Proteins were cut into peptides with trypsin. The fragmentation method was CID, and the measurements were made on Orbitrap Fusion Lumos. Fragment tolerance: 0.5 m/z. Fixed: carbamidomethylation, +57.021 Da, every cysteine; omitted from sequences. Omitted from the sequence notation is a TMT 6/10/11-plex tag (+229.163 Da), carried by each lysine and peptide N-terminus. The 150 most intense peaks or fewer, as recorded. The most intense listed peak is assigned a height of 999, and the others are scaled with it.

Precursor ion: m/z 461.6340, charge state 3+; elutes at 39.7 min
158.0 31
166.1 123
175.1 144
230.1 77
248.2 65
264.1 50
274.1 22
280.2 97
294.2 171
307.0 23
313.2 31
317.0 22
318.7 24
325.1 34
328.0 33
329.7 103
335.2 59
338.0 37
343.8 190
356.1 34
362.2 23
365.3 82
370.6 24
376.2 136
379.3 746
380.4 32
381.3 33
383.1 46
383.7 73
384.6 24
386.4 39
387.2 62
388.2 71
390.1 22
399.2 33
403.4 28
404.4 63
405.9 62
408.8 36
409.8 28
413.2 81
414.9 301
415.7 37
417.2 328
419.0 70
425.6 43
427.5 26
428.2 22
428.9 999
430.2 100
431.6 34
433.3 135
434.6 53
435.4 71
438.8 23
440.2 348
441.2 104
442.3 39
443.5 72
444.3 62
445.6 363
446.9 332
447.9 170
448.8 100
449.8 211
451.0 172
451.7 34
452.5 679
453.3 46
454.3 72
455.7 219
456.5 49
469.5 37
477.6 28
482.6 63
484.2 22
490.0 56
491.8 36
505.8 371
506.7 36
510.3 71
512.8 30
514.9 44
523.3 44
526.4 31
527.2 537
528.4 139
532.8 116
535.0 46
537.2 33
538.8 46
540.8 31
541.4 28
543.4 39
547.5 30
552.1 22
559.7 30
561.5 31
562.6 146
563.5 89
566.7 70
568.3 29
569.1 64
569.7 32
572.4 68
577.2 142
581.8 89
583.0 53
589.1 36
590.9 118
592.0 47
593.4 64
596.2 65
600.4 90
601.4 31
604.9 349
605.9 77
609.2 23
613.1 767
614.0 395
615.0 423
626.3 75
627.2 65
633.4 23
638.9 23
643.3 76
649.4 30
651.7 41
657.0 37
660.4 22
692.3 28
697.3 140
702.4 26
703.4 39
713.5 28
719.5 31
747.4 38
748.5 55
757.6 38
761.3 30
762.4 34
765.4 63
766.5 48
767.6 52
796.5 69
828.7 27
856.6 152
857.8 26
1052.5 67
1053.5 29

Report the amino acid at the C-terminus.
Arginine, written R.

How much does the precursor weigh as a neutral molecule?
Taking the proton mass 1.00728 off the m/z and then multiplying by 3 gives 1381.880 Da.

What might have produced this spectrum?
KVAVPGPTR [99%]

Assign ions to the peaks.
175.1: y1; 430.2: y4; 527.2: y5; 626.3: y6; 697.3: y7; 796.5: y8; 294.2: b1²⁺; 343.8: b2²⁺; 379.3: b3²⁺; 856.6: b4; 428.9: b4²⁺; 505.8: b6²⁺; 604.9: b8²⁺; 455.7: precursor-H2O³⁺; 528.4: y5 iso1; 857.8: b4 iso1

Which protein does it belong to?
Proline/serine-rich coiled-coil protein 1 (PSRC1, Q6PGN9), residues 355 to 363.

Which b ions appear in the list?
b1, b2, b3, b4, b6 and b8.